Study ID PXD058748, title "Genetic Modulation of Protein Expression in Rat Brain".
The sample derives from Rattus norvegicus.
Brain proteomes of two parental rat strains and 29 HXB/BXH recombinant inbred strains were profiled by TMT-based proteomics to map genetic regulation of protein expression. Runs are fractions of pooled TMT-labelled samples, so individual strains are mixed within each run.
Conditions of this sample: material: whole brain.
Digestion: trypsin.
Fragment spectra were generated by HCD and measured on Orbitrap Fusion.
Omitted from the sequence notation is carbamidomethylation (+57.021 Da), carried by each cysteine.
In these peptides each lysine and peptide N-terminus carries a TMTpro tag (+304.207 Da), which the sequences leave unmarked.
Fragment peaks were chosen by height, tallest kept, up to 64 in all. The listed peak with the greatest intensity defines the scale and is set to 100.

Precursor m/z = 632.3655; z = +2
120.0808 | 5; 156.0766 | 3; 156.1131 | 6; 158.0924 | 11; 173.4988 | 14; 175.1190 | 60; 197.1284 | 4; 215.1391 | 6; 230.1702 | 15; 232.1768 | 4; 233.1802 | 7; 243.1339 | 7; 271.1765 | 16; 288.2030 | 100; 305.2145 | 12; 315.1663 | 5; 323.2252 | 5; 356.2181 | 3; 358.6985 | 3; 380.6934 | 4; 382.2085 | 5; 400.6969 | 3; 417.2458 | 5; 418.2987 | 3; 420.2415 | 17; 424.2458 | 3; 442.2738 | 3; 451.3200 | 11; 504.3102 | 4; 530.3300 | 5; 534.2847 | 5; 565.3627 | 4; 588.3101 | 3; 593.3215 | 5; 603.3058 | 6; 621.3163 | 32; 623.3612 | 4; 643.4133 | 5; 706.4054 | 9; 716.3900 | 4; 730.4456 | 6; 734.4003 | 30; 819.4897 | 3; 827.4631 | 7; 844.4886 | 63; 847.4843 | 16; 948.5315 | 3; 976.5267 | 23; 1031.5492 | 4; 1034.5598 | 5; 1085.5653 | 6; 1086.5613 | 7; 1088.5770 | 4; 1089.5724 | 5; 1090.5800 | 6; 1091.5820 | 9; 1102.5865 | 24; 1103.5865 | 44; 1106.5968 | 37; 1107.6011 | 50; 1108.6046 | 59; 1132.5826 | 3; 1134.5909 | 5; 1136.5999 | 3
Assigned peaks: 175.1190 is y1 +R | 288.2030 is y2 +I | 417.2458 is y3 +E | 530.3300 is y4 +L | 643.4133 is y5 +I | 730.4456 is y6 +S | 844.4886 is y7 +N | 420.2415 is b1 +D | 534.2847 is b2 +N | 621.3163 is b3 +S | 734.4003 is b4 +I | 847.4843 is b5 +L | 976.5267 is b6 +E | 158.0924 is y1-NH3 | 271.1765 is y2-NH3 | 827.4631 is y7-NH3 | 603.3058 is b3-H2O | 716.3900 is b4-H2O | 593.3215 is a3 | 706.4054 is a4 | 819.4897 is a5 | 948.5315 is a6 | 623.3612 is precursor-H2O²⁺ | 215.1391 is internal LE-CO | 243.1339 is internal LE | 315.1663 is internal NSI | 356.2181 is internal ILE | 305.2145 is tag ion
Possible peptides:
#1 DNSILEIR (prob. 0.99)
Mods: only the fixed ones | Calculated mass: 1262.7155 Da | Explained intensity: 55% | Cleavages seen: 7 of 7 | Order taken from the database: none